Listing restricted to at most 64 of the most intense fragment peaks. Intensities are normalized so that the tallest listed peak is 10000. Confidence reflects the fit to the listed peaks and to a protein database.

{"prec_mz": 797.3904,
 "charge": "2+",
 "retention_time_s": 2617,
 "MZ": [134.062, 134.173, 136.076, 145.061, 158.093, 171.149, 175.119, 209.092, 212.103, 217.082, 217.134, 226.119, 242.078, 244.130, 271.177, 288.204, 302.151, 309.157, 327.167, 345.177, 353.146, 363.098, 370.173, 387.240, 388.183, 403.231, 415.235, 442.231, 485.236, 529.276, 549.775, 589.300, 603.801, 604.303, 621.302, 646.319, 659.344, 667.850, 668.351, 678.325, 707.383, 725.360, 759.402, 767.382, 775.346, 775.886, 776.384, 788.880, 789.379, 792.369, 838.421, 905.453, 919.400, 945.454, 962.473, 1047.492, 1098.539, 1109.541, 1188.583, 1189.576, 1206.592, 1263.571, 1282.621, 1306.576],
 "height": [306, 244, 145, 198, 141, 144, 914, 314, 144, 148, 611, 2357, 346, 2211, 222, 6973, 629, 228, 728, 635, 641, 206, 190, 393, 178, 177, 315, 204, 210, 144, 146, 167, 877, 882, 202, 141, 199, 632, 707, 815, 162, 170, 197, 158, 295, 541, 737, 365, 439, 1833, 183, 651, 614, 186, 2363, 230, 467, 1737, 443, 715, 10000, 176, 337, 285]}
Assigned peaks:
175.12,y1
288.20,y2
403.23,y3
621.30,y5
678.33,y6
792.37,y7
905.45,y8
962.47,y9
1109.54,y10
1206.59,y11
603.80,y11^2
667.85,y12^2
725.36,y13^2
145.06,b1
388.18,b3
485.24,b4
1306.58,b12
158.09,y1-17
271.18,y2-17
775.35,y7-17
945.45,y9-17
1188.58,y11-18
1189.58,y11-17
242.08,b2-18
370.17,b3-18
788.88,prec-17^2
244.13,internal DK
302.15,internal PFG
415.24,internal PFGI
529.28,internal PFGIN
604.30,y11^2 13C
668.35,y12^2 13C
789.38,prec-17^2 13C
Proposed peptide: [Carbamyl]-TDKPFGINGSMDLR
Confidence: 90%
Runners-up: none in contention
PTMs: carbamylation on the N-terminus
Formula: C67H108N20O23S
Calculated mass: 1592.7617 Da
Precursor mass error: +2.9 ppm
Intensity explained: 75%
Precursor neutral mass: 1592.766 Da
Stretches of unproven order: S10-M11

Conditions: The sample originates from Arabidopsis thaliana. Recorded for this sample: material: whole seedlings; time: 11 days old. The peptides come from proteins digested with trypsin. Peptides were fragmented with HCD and the spectra were recorded on Orbitrap Fusion Lumos.